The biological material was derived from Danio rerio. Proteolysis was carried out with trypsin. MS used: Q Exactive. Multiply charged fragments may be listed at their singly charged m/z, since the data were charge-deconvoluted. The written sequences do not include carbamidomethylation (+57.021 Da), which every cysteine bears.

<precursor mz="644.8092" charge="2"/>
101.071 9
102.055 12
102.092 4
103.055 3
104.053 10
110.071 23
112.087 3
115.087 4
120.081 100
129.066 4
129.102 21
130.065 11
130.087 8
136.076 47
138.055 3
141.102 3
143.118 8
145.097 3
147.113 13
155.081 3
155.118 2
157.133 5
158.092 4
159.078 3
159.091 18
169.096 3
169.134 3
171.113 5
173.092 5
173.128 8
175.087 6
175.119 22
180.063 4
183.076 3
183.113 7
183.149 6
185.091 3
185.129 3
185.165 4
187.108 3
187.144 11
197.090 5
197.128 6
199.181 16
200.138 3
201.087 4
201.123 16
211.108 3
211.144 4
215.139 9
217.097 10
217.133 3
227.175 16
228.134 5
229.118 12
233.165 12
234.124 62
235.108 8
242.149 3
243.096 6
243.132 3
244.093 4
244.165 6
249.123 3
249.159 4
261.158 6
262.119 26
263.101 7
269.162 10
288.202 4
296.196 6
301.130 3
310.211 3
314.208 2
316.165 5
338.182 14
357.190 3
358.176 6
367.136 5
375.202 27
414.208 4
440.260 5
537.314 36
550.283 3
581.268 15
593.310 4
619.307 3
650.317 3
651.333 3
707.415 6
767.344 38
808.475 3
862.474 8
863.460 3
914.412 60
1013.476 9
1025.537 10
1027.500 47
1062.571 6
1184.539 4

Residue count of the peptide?
Number of residues: 9.

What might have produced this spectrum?
NFLFWNEYR
Est. probability: 99%

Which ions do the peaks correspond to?
* 120.08 = imm. F
* 234.12 = a2
* 914.41 = y6
* 1027.50 = y7
* 136.08 = imm. Y
* 767.34 = y5
* 375.20 = b3
* 262.12 = b2
* 175.12 = y1
* 159.09 = imm. W
* 581.27 = y4
* 338.18 = y2
* 102.06 = imm. E
* 233.17 = FL-CO internal
* 358.18 = b3-NH3
* 261.16 = FL internal
* 158.09 = y1-NH3
* 244.09 = NE internal
* 357.19 = b3-H2O
* 301.13 = WN internal
* 112.09 = imm. R-NH3

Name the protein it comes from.
Low-density lipoprotein receptor-related protein 1 isoform X1 (lrp1ab, A0A8M9PTJ2), residues 760 to 768.

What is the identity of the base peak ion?
The identity of the m/z 120.081 peak is imm. F: the immonium ion of phenylalanine.

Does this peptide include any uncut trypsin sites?
Zero.